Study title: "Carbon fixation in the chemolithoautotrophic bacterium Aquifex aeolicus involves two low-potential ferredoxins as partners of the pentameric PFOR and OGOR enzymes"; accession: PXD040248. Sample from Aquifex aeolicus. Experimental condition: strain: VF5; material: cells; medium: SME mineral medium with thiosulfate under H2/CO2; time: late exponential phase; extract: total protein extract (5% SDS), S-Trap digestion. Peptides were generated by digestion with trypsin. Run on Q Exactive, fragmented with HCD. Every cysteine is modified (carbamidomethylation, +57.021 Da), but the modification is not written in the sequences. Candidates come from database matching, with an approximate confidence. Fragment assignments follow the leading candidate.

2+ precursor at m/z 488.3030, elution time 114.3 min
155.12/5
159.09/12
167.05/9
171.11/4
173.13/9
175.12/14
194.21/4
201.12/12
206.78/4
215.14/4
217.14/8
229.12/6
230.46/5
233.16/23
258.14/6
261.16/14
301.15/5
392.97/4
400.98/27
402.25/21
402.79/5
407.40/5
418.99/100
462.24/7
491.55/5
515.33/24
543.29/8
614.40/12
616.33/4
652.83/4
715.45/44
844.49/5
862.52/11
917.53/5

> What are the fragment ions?
| m/z | ion |
|---|---|
| 175.12 | y1 |
| 233.16 | a2 |
| 261.16 | b2 |
| 402.25 | y4 |
| 515.33 | y5 |
| 614.40 | y6 |
| 715.45 | y7 |
| 844.49 | y8-H2O |
| 862.52 | y8 |

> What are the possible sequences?
IFTVIGLGR, near certain

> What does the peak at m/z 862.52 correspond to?
The peak at m/z 862.52 belongs to y8, i.e. the last 8 residues (FTVIGLGR), charge 1+.

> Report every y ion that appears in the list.
y1, y4, y5, y6, y7 and y8.